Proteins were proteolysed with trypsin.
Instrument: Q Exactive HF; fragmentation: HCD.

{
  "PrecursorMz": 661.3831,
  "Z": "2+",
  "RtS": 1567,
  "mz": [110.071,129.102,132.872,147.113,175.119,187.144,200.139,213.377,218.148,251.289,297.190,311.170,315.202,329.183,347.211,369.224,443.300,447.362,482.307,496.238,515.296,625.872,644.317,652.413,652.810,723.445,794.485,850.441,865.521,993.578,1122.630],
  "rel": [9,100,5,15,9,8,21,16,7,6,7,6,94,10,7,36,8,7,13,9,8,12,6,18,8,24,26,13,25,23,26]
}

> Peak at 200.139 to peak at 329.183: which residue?
Taking the difference yields 129.044, in agreement with glutamate (E), residue mass 129.043.

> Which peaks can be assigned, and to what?
y1 175.119
y3 369.224
y4 482.307
y6 652.413
y7 723.445
y8 794.485
y9 865.521
y10 993.578
y11 1122.630
b2 200.139
b3 329.183
b3-H2O 311.170

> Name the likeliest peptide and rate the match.
AKEQAAAGILPPR, 0.99

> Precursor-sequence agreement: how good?
Using the theoretical m/z of 661.3830, one obtains an error of +0.2 ppm.